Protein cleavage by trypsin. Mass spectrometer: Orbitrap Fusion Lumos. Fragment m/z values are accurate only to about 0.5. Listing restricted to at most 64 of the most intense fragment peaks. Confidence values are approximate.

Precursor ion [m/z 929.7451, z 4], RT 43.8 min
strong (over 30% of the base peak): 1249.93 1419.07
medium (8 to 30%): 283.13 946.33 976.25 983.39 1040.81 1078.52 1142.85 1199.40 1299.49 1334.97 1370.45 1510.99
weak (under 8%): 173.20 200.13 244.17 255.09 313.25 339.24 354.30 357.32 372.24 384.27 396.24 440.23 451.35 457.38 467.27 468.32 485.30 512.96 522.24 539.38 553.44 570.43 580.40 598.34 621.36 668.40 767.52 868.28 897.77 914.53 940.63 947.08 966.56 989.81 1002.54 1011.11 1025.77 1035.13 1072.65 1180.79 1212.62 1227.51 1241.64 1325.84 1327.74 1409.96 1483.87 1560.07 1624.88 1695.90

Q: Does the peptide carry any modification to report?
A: Negative.

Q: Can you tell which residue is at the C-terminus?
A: Arginine (R)

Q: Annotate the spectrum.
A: 1419.07: y26++; 1249.93: y22++; 1334.97: y24++; 1299.49: y23++; 1142.85: y20++; 1370.45: y25++; 1199.40: y21++; 946.33: y26+++; 1510.99: y28++; 976.25: y17++; 485.30: b5+; 372.24: b4+; 1409.96: y26-H2O++; 1560.07: y29++; 598.34: b6+; 914.53: y7+; 467.27: b5-H2O+; 767.52: y6+; 580.40: b6-H2O+; 457.38: a5+; 173.20: b2+; 1212.62: y10+; 244.17: b3+

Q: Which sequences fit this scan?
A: TAAQILPGQPAAVTLMSDAVRDSPLAVQFVEQHVR 0.99

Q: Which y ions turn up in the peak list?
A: y6, y7, y10, y17, y20, y21, y22, y23, y24, y25, y26, y28 and y29.

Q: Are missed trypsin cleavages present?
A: Yes, 1; the enzyme did not cut after R21.

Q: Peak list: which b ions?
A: b2, b3, b4, b5 and b6.

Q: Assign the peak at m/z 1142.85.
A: The peak at m/z 1142.85 comes from y20++, that is, the last 20 residues (MSDAVRDSPLAVQFVEQHVR), charge 2+.